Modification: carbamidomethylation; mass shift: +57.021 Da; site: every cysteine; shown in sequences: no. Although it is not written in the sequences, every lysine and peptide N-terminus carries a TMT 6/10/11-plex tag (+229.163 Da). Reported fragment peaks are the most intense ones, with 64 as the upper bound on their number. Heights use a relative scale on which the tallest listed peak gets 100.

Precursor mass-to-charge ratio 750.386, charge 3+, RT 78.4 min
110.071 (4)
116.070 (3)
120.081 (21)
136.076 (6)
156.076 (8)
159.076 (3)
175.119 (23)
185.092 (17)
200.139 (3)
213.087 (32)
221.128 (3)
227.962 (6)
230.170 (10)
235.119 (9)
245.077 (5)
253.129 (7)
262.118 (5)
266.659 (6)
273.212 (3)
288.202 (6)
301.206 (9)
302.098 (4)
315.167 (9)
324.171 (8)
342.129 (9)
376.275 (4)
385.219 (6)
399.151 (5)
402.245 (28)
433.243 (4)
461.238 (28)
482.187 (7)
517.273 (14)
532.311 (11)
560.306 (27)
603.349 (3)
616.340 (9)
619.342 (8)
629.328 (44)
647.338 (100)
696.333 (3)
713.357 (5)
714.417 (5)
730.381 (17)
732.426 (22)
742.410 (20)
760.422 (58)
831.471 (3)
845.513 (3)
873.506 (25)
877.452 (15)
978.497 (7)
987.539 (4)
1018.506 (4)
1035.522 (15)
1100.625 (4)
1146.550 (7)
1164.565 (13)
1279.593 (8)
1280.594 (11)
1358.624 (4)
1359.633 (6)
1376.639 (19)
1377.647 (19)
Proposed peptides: {"ACVSILPDEGTFNVDNIR": "confident"}
Matched intensity: 86%
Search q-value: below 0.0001
From protein: T-complex protein 1 subunit theta (CCT8, Q7K3J0)
Protein positions: 186-203
Species: Drosophila melanogaster
Observed mass: 2248.136 Da
Peaks accounted for:
110.071 (4) unassigned
116.070 (3) unassigned
120.081 (21) immonium F
136.076 (6) unassigned
156.076 (8) unassigned
159.076 (3) int. GT
175.119 (23) y1
185.092 (17) int. PD-CO
200.139 (3) unassigned
213.087 (32) int. PD
221.128 (3) unassigned
227.962 (6) unassigned
230.170 (10) intact tag
235.119 (9) unassigned
245.077 (5) int. DE
253.129 (7) unassigned
262.118 (5) int. FN
266.659 (6) unassigned
273.212 (3) a1
288.202 (6) y2
301.206 (9) b1
302.098 (4) int. DEG
315.167 (9) unassigned
324.171 (8) unassigned
342.129 (9) int. PDE
376.275 (4) unassigned
385.219 (6) y3-NH3
399.151 (5) int. PDEG
402.245 (28) y3
433.243 (4) a2
461.238 (28) b2
482.187 (7) unassigned
517.273 (14) y4
532.311 (11) a3
560.306 (27) b3
603.349 (3) unassigned
616.340 (9) y5
619.342 (8) a4
629.328 (44) b4-H2O
647.338 (100) b4
696.333 (3) unassigned
713.357 (5) y6-NH3
714.417 (5) unassigned
730.381 (17) y6
732.426 (22) a5
742.410 (20) b5-H2O
760.422 (58) b5
831.471 (3) unassigned
845.513 (3) a6
873.506 (25) b6
877.452 (15) y7
978.497 (7) y8
987.539 (4) unassigned
1018.506 (4) unassigned
1035.522 (15) y9
1100.625 (4) unassigned
1146.550 (7) y10-H2O
1164.565 (13) y10
1279.593 (8) y11
1280.594 (11) y11 iso1
1358.624 (4) y12-H2O
1359.633 (6) y12-H2O iso1
1376.639 (19) y12
1377.647 (19) y12 iso1

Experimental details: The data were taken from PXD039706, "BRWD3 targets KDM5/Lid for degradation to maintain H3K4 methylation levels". The sample under study is from Drosophila melanogaster. Sample details: material: embryos; time: 18-24 h after egg laying; extract: anti-HA immunoprecipitation; mixed conditions: BRWD3-HA IP and Oregon-R control IP, 3 replicates each. Proteins were digested with trypsin. Acquisition: HCD on Orbitrap Fusion.